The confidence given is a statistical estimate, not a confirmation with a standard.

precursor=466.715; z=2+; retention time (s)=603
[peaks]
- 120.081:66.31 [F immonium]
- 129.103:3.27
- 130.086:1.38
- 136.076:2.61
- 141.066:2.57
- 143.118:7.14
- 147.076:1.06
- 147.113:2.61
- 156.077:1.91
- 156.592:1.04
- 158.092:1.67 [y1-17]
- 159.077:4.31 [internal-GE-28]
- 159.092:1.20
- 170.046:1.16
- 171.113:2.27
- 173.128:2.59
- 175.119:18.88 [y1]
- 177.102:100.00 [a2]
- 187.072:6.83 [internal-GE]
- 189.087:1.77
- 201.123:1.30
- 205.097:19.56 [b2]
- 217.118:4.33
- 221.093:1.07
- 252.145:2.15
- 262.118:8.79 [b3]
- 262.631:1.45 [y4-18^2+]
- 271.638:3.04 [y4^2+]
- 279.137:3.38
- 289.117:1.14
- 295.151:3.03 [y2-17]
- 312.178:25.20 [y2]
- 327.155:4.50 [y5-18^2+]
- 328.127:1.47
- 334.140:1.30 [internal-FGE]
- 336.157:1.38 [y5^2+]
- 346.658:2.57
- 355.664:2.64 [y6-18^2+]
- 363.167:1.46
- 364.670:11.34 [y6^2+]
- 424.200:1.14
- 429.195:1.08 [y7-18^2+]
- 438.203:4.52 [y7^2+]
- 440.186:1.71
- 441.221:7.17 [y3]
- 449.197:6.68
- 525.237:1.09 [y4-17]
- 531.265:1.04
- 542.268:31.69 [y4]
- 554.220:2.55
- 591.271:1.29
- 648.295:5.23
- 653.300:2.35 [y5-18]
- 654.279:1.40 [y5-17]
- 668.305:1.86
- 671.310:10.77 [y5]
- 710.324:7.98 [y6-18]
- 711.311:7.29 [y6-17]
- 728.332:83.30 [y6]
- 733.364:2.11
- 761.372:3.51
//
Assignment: GFGETEHR (secure)
PTMs: none
Theoretical neutral mass: 931.4148 Da
Cleavages seen: 7 of 7
Protein match: Maltase-glucoamylase (MGAM, O43451)
Protein positions: 1133-1140
Protein's organism: Homo sapiens
Neutral mass: 931.415 Da
Specificity: one end was not made by the enzyme
Residues whose order the peaks leave open: none

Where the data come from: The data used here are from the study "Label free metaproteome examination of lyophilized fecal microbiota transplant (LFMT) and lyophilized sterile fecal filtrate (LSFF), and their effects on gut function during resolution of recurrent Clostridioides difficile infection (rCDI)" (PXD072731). The sample derives from Homo sapiens. The enzyme used for digestion was trypsin. Spectra were recorded on Orbitrap Exploris 480 using HCD fragmentation.